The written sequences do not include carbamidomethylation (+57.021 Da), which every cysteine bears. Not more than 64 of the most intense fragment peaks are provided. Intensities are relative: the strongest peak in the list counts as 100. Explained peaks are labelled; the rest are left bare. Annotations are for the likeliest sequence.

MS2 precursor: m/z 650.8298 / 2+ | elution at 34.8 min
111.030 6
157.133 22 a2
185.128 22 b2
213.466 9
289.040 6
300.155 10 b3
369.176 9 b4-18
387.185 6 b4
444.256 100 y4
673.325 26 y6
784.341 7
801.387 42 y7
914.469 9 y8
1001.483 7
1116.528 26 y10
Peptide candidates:
* LADSLQNDPATR [very strong, 99%]
Mods: none
Chemical formula: C53H89N17O21
Theoretical neutral mass: 1299.6419 Da
Mass error: +2.4 ppm
Stretches of unproven order: L1-A2, N7-D8, P9-R12

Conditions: The biological source of the sample is Microbacterium sp. The sample: strain: Viu2A. Peptides were generated by digestion with trypsin. Instrument | Q Exactive HF.